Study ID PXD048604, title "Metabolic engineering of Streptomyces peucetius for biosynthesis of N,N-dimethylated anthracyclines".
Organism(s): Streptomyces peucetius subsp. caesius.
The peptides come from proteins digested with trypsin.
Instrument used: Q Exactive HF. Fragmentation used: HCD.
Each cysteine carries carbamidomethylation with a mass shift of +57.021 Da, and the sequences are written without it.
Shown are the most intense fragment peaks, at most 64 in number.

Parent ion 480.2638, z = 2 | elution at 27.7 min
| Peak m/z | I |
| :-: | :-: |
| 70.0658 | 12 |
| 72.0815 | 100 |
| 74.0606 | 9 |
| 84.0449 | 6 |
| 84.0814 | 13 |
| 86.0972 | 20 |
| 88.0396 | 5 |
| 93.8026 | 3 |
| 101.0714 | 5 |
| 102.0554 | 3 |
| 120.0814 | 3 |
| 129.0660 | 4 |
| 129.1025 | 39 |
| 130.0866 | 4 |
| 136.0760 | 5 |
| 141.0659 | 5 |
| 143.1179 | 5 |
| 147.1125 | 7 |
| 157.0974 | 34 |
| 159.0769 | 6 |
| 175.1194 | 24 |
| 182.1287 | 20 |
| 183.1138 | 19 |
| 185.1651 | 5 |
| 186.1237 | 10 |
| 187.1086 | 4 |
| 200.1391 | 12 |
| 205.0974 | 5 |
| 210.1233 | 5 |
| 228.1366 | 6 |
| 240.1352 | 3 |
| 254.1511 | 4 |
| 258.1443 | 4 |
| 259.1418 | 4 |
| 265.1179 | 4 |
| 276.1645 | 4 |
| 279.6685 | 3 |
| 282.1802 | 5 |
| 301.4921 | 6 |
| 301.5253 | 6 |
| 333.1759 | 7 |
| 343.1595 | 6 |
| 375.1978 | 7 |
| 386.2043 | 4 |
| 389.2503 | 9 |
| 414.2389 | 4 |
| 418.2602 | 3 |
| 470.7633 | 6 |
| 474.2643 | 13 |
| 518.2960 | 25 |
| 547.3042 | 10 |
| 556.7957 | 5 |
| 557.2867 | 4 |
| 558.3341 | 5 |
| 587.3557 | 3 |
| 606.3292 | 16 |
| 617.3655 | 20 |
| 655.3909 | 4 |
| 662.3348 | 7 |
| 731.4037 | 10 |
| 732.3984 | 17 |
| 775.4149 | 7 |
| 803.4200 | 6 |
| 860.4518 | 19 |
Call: VGADVEITR
Confidence in the match: 99%
Chemical formula: C40H70N12O15; Theoretical neutral mass: 958.5084 Da; Matched intensity: 58%; Backbone bonds with an ion: 8 of 8; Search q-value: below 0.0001; Organism: Streptomyces peucetius
Explained peaks:
- 72.0815: imm(V)
- 129.1025: a2
- 157.0974: b2
- 518.2960: y4
- 175.1194: y1
- 617.3655: y5
- 86.0972: imm(L/I)
- 860.4518: y8
- 732.3984: y6
- 200.1391: a3
- 389.2503: y3
- 74.0606: imm(T)
- 343.1595: b4
- 803.4200: y7
- 228.1366: b3
- 84.0449: imm(E-H2O)
- 101.0714: int. GA-CO
- 88.0396: imm(D)
- 210.1233: b3-H2O
- 129.0660: int. GA
- 276.1645: y2
- 259.1418: y2-NH3
- 102.0554: imm(E)